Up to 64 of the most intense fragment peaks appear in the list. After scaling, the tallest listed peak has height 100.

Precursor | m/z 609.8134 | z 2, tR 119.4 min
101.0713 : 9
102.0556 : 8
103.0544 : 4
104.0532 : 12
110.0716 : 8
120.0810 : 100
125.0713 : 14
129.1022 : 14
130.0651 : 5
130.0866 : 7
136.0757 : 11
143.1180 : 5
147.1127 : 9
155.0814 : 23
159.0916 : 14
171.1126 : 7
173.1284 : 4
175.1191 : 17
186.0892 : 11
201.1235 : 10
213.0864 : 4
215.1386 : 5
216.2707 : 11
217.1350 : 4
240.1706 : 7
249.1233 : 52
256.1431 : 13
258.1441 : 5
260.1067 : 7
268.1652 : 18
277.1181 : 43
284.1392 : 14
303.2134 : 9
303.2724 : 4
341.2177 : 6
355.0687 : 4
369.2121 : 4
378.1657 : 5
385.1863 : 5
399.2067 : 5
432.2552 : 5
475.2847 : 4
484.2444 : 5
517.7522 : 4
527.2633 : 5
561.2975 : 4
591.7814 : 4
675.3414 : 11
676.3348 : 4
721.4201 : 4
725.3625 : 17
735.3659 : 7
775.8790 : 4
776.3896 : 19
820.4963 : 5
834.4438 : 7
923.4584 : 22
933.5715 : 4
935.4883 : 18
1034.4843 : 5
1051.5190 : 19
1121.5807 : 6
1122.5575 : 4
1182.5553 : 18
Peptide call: PWTVMESLQK, highly likely
Molecular formula: C55H87N13O16S
Precursor error: +0.7 ppm
Backbone bonds with an ion: 6 of 9
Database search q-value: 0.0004
Source protein: Cytoplasmic dynein 1 light intermediate chain 2 (DYNC1LI2, O43237)
Residues: 142-151
Species: Homo sapiens
Measured neutral mass: 1217.612 Da
Residues the ladder does not order: M5-E6, S7-Q9
Annotation: 147.1127 is y1 | 475.2847 is y4 | 735.3659 is y6 | 834.4438 is y7 | 935.4883 is y8 | 1121.5807 is y9 | 561.2975 is y9^2 | 284.1392 is b2 | 385.1863 is b3 | 129.1022 is y1-H2O | 130.0866 is y1-NH3 | 258.1441 is y2-NH3 | 256.1431 is a2 | 101.0713 is immonium Q | 102.0556 is immonium E | 104.0532 is immonium M | 159.0916 is immonium W

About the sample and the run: Sampled organism(s): Homo sapiens. Sample details: material: brain tissue; clinical group: idiopathic Parkinson's disease. Proteolysis was carried out with trypsin. The instrument was Q Exactive HF, and the fragmentation method was HCD.